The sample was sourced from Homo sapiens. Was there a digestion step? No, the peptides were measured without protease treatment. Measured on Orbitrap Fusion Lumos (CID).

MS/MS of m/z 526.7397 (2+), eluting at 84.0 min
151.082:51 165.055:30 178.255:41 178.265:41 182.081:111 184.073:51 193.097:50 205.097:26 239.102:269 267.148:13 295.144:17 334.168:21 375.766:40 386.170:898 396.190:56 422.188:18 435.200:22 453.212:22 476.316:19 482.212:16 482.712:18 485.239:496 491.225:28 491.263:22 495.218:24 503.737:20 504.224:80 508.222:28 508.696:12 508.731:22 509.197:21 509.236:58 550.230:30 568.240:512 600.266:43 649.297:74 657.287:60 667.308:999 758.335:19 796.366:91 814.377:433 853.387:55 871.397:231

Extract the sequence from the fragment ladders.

Converting the precursor at m/z 526.7397 (2+) to neutral mass gives 1051.465 Da.

We read the y series from the C-terminus, starting from water plus a proton (19.018):
y1 182.081: +163.063 = Y
y2 239.102: +57.021 = G
y3 386.170: +147.068 = F
y4 485.239: +99.069 = V
y5 600.266: +115.027 = D
y6 657.287: +57.021 = G
y7 758.335: +101.048 = T
From the last y ion to the intact peptide (MH+): 294.14 = perhaps F + F

b series | from N-terminus | start H+ (1.007):
b2 295.144: +294.137 = perhaps F + F
b3 396.190: +101.046 = T
b4 453.212: +57.022 = G
b5 568.240: +115.028 = D
b6 667.308: +99.068 = V
b7 814.377: +147.069 = F
b8 871.397: +57.020 = G
Delta (MH+ - H2O - last b): 163.06 = Y

The steps fix {294.137}TGDVFGY, where a mass stands for residues that they leave open.

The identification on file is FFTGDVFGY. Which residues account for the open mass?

294.137 = FF (calculated 294.137)
Calculated mass 1051.465 Da; observed 1051.465 Da.

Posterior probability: 99%
Annotation: y1 at 182.081, internal FG at 205.097, y2 at 239.102, a2 at 267.148, b2 at 295.144, y3 at 386.170, b3 at 396.190, b4-H2O at 435.200, b4 at 453.212, y4 at 485.239, b5-H2O at 550.230, b5 at 568.240, y5 at 600.266, b6-H2O at 649.297, y6 at 657.287, b6 at 667.308, y7 at 758.335, b7-H2O at 796.366, b7 at 814.377, b8-H2O at 853.387, b8 at 871.397